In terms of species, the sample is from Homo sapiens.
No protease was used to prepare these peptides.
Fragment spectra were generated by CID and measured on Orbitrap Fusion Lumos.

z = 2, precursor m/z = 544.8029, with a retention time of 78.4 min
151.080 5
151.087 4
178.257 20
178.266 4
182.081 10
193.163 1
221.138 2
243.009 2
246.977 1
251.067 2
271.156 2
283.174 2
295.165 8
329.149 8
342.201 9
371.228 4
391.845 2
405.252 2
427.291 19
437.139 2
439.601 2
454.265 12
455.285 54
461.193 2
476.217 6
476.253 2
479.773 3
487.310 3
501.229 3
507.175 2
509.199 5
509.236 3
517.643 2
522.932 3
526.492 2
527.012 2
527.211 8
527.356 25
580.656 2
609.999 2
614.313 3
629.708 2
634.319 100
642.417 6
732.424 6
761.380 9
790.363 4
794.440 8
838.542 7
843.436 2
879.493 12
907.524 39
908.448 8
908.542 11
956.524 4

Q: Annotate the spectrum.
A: 182.08 [y(1)]; 295.17 [y(2)]; 342.20 [b(3)]; 427.29 [a(4)]; 455.29 [b(4)]; 634.32 [y(5)]; 794.44 [b(7)]; 907.52 [b(8)]

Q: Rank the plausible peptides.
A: ILDIPNQLY
P(correct): 99%
Alternative assignments: n/a

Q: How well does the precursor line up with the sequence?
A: Compared with the calculated m/z (544.8030), the error amounts to -0.1 ppm.

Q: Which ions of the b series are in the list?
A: b3, b4, b7 and b8.